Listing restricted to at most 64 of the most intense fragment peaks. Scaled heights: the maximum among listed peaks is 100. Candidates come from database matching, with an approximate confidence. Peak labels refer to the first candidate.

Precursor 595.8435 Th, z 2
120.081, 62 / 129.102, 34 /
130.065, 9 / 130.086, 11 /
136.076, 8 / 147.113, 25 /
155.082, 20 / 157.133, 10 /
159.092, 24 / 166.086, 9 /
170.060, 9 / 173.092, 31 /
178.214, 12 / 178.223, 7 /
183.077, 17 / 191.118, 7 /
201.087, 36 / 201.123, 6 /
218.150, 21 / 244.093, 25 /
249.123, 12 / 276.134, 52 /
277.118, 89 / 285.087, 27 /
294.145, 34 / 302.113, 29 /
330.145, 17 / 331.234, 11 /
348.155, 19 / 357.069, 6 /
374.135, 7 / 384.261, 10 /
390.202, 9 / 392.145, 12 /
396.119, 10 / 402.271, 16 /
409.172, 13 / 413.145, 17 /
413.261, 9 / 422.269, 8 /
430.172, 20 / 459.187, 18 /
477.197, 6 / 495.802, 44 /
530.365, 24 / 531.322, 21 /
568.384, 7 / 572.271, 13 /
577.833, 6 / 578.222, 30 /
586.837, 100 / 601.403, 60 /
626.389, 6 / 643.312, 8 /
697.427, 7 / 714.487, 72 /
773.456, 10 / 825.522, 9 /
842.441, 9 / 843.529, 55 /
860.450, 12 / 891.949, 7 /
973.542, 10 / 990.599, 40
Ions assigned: 120.08 -> immonium F | 129.10 -> y1-H2O | 130.09 -> y1-NH3 | 147.11 -> y1 | 173.09 -> a2 | 183.08 -> b2-H2O | 201.09 -> b2 | 201.12 -> y2-NH3 | 218.15 -> y2 | 249.12 -> internal-FE-CO | 277.12 -> internal-FE | 330.15 -> b3-H2O | 331.23 -> y3 | 348.16 -> b3 | 384.26 -> y4-H2O | 390.20 -> internal-FEL | 402.27 -> y4 | 413.26 -> y8-H2O(2+) | 422.27 -> y8(2+) | 459.19 -> b4-H2O | 477.20 -> b4 | 495.80 -> y9(2+) | 530.37 -> y5 | 531.32 -> y10(2+) | 572.27 -> b5-H2O | 586.84 -> precursor-H2O(2+) | 601.40 -> y6 | 643.31 -> b6-H2O | 714.49 -> y7 | 825.52 -> y8-H2O | 842.44 -> b8-H2O | 843.53 -> y8 | 860.45 -> b8 | 973.54 -> b9 | 990.60 -> y9
Interpretation: EAFELAKALAK, very high, 99%
Chemical formula: C55H91N13O16; Theoretical neutral mass: 1189.6707 Da; Bonds covered: 10 of 10; Observed mass: 1189.672 Da

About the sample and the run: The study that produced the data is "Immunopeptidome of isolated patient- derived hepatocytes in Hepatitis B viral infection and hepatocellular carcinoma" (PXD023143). The analysed material came from Homo sapiens. The sample: extract: HLA-I bound peptides (immunoprecipitation). The spectra come from peptides that were not subjected to protease digestion. Instrument: Orbitrap Fusion Lumos, HCD.